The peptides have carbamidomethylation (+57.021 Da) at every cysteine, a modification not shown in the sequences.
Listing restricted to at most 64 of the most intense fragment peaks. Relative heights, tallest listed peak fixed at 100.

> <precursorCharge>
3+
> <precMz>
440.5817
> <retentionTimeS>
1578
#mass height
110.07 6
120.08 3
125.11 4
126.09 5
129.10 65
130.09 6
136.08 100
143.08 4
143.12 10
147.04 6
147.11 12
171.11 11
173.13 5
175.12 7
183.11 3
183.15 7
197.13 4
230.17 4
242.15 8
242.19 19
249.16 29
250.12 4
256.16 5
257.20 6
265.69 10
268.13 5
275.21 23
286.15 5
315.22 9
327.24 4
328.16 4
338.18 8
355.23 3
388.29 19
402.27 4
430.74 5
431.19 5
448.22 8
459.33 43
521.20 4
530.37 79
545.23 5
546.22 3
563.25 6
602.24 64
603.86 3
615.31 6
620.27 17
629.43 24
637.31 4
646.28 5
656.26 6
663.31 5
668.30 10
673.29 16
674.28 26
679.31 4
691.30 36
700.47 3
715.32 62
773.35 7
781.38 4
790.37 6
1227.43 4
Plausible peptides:
* [Acetyl]-KNYDGAVAALKK	good, 90%
Mods: acetylation on the N-terminus
Elemental formula: C59H98N16O18
Monoisotopic mass: 1318.7245 Da
Precursor mass error: -0.9 ppm
Explained intensity: 68%
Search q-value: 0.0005
Observed mass: 1318.723 Da
Order taken from the database: none
Identified fragments: y1 147.11, y2 275.21, y3 388.29, y4 459.33, y4(2+) 230.17, y5 530.37, y5(2+) 265.69, y6 629.43, y6(2+) 315.22, y7 700.47, b1 171.11, b2(2+) 143.08, b3 448.22, b4 563.25, b5 620.27, b6 691.30, b7 790.37, y1-H2O 129.10, y1-NH3 130.09, y2-H2O 257.20, b2-NH3 268.13, b3-NH3 431.19, b4-H2O 545.23, b4-NH3 546.22, b6-H2O 673.29, b6-NH3 674.28, b7-NH3 773.35, a1 143.12, a6 663.31, internal AVA 242.15, internal LK 242.19, internal AAL 256.16, internal VAAL 355.23, immonium Y 136.08

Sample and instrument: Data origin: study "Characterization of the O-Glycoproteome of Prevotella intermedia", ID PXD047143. The sample originates from Prevotella intermedia ATCC 25611 = DSM 20706. Recorded for this sample: strain: ATCC 25611. Proteolysis: trypsin. Instrument used: Orbitrap Fusion Lumos.